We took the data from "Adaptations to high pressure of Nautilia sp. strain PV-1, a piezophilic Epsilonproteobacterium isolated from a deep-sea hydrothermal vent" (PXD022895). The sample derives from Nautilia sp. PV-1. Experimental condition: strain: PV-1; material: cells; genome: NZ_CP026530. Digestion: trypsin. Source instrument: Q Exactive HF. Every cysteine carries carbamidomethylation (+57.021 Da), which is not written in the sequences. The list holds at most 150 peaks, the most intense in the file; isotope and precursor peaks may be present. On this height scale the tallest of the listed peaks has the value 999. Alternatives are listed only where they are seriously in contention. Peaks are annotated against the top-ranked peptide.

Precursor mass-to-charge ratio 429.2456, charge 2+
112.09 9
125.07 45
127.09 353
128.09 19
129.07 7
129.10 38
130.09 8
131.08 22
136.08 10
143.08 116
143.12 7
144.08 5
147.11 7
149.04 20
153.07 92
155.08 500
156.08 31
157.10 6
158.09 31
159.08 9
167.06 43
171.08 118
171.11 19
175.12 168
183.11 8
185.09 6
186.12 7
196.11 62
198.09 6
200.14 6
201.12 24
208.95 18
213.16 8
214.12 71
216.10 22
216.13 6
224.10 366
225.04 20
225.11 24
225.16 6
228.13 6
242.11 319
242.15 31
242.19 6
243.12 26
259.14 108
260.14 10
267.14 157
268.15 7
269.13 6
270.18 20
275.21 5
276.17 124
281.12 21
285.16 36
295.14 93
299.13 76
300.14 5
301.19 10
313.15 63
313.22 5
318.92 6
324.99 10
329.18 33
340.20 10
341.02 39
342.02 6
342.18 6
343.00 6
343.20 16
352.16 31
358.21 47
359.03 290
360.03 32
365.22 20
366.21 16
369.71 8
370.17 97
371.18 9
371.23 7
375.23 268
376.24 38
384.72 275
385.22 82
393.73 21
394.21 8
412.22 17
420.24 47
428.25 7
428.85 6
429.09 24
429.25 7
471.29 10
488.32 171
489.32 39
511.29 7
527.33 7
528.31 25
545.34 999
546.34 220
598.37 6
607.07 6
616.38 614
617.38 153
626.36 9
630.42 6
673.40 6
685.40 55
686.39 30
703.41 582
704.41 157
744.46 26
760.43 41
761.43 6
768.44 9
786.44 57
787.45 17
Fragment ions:
y1 175.12
y2 276.17
y3 375.23
y4 488.32
y5 545.34
y6 616.38
y7 703.41
y8 760.43
b2 155.08
b3 242.11
b4 313.15
b5 370.17
y1-NH3 158.09
y2-NH3 259.14
y3-NH3 358.21
y4-NH3 471.29
y5-H2O 527.33
y5-NH3 528.31
y6-H2O 598.37
y7-H2O 685.40
y7-H2O++ 343.20
b3-H2O 224.10
b4-H2O 295.14
b5-H2O 352.16
a2 127.09
a3 214.12
a4 285.16
a5 342.18
precursor-H2O++ 420.24
precursor++ 429.25
internal AG 129.07
internal SA-CO 131.08
internal GL-CO 143.12
internal SA 159.08
internal GL 171.11
internal VT-H2O 183.11
internal GSA-H2O 198.09
internal VT 201.12
internal LV 213.16
internal GSA 216.10
internal AGL 242.15
internal GLV 270.18
internal SAGL 329.18
internal GLVT 371.23
immonium R-NH3 112.09
a2 isotope 128.09
b2 isotope 156.08
b3-H2O isotope 225.11
b3 isotope 243.12
y2-NH3 isotope 260.14
b5 isotope 371.18
y3 isotope 376.24
y4 isotope 489.32
y5 isotope 546.34
y6 isotope 617.38
y7 isotope 704.41
y8 isotope 761.43
Sequence: [Delta:H(2)C(2)]-AGSAGLVTR
Chance of being right: 85%
Modified residues: an acetaldehyde adduct on the N-terminus; Theoretical neutral mass: 856.4767 Da; Mass error: -0.0 ppm; Protein: ATP-citrate synthase (ATP-citrate (Pro-S-)-lyase) (NAMH_0714, B9L917); Neutral mass: 856.477 Da